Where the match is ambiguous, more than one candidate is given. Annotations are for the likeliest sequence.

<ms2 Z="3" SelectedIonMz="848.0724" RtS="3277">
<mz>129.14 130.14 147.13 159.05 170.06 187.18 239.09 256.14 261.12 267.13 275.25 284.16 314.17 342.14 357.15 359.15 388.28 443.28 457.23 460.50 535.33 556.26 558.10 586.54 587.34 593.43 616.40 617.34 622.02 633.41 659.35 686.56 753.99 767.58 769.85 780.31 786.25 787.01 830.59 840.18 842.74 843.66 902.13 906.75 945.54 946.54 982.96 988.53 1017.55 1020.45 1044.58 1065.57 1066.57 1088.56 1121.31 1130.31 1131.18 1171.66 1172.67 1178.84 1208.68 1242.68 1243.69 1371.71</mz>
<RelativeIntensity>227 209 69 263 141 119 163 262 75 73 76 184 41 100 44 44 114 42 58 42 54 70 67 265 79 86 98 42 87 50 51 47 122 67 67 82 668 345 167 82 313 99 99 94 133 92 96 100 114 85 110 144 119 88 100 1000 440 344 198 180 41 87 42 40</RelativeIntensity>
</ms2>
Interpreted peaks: {"y1 +K": 147.13, "y2 +K": 275.25, "y3 +L": 388.28, "y5 +LD": 616.40, "y7 +VD": 830.59, "y8 +D": 945.54, "y10 +PE": 1171.66, "y11 +A": 1242.68, "y11(2+)": 622.02, "y16(2+)": 902.13, "y20(2+)": 1130.31, "y20(3+)": 753.99, "y21(2+) +P": 1178.84, "y21(3+)": 786.25, "b2 +WP": 284.16, "b16(2+)": 906.75, "b18(2+) +DL": 1020.45, "y1-H2O": 129.14, "y20-H2O(2+)": 1121.31, "b2-NH3": 267.13, "a2": 256.14, "y10(2+) or b10(2+)": 586.54, "immonium W": 159.05, "y5 isotope": 617.34, "y8 isotope": 946.54, "y10 isotope": 1172.67, "y11 isotope": 1243.69}
ID: WPPEDDVCKTEAPEDVDLDLKK, probability 0.99
Modified residues: none
Chemical formula: C111H172N26O40S
Monoisotopic mass: 2541.1945 Da
Mass error: +0.3 ppm
Explained intensity: 57%
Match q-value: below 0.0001
Species: Mus musculus
Precursor neutral mass: 2541.195 Da

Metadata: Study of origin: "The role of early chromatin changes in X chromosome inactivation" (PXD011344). Species: Mus musculus. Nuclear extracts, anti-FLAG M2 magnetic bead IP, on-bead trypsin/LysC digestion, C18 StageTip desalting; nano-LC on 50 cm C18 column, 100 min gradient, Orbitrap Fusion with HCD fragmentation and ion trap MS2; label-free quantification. Protease for the digest: trypsin. The spectra come from Orbitrap Fusion, and fragmentation was by HCD. Low-resolution MS/MS; allow 0.5 m/z on fragment masses.